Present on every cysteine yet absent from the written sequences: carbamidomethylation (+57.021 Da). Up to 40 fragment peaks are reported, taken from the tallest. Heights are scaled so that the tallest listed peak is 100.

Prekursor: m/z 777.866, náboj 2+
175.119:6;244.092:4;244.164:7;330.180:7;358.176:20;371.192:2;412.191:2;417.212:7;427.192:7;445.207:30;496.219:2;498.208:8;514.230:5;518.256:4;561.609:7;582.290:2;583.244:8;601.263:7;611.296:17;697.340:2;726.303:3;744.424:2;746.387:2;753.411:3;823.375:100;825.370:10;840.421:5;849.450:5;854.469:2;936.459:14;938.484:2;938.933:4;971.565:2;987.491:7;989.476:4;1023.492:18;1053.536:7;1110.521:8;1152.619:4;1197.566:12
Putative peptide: (pyro)-QFVSSSLPDICYR [0.99]
Mods: cyclisation to pyroglutamate on the N-terminus
Chemical formula: C69H103N17O22S
Intensity explained: 69%
From protein: CCHC-type zinc finger nucleic acid binding protein (CNBP, P62633)
Location: 44-56
Residues whose order the peaks leave open: Q1-V3, P8-D9, C11-Y12
Assigned peaks:
175.12	y(1)
330.18	a(3)
358.18	b(3)
412.19	y(6)++
417.21	a(4)
427.19	b(4)-H2O
445.21	b(4)
498.21	y(3)
514.23	b(5)-H2O
601.26	b(6)-H2O
611.30	y(4)
823.38	y(6)
936.46	y(7)
1023.49	y(8)
1110.52	y(9)

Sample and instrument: In terms of species, the sample is from Homo sapiens. Sample conditions: strain: NB4; material: cells; medium: RPMI-1640; method: label-free nanoLC-MS/MS, Q Exactive, Top10 HCD. Note that fragmentation was by HCD.